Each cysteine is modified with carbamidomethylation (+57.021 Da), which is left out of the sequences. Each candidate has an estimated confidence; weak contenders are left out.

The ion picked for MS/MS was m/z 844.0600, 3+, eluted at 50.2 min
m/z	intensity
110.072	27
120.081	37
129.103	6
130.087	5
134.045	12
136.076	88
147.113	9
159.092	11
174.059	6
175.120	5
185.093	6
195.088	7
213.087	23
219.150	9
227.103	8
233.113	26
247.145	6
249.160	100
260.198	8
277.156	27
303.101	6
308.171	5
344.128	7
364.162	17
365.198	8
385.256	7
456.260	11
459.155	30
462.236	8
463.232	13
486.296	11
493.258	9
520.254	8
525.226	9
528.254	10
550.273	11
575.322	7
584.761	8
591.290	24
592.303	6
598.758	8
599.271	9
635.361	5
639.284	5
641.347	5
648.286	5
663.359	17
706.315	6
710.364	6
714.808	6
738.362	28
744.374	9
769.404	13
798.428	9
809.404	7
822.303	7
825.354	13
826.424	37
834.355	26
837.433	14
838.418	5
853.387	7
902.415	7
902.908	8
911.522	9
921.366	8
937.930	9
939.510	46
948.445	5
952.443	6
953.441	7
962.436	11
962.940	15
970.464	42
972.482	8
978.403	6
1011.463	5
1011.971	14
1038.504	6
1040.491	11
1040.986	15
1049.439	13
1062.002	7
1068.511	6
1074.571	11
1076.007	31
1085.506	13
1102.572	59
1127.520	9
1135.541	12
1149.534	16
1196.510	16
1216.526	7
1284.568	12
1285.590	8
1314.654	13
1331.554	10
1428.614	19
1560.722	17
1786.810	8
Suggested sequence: YIANLGHGLYPDMDPEHVGAFVD 90%
Modifications: none
Precursor error: -2.1 ppm
Bonds covered: 18 of 22
Protein match: Uroporphyrinogen decarboxylase (UROD, P06132)
Matched peaks:
- 134.045: y1
- 233.113: y2
- 744.374: y7
- 970.464: y9
- 1085.506: y10
- 1216.526: y11
- 1331.554: y12
- 1428.614: y13
- 714.808: y13^2
- 1127.520: y21^2
- 277.156: b2
- 462.236: b4
- 575.322: b5
- 769.404: b7
- 826.424: b8
- 939.510: b9
- 1102.572: b10
- 1314.654: b12
- 1560.722: b14
- 1786.810: b16
- 962.436: b17^2
- 1011.971: b18^2
- 1040.491: b19^2
- 1076.007: b20^2
- 1149.534: b21^2
- 952.443: y9-H2O
- 809.404: b8-NH3
- 953.441: b17-H2O^2
- 249.160: a2
- 798.428: a8
- 1074.571: a10
- 185.093: internal PD-CO
- 195.088: internal GH
- 213.087: internal PD
- 219.150: internal FV-CO
- 227.103: internal PE
- 247.145: internal FV
- 308.171: internal LGH
- 344.128: internal PDM
- 364.162: internal PEH
- 459.155: internal PDMD
- 463.232: internal PEHV
- 520.254: internal PEHVG
- 591.290: internal PEHVGA
- 110.072: Imm-H
- 120.081: Imm-F
- 136.076: Imm-Y
- 962.940: b17^2 iso1
- 1040.986: b19^2 iso1

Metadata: The sample is from Homo sapiens. Tandem mass spectra were obtained by HCD.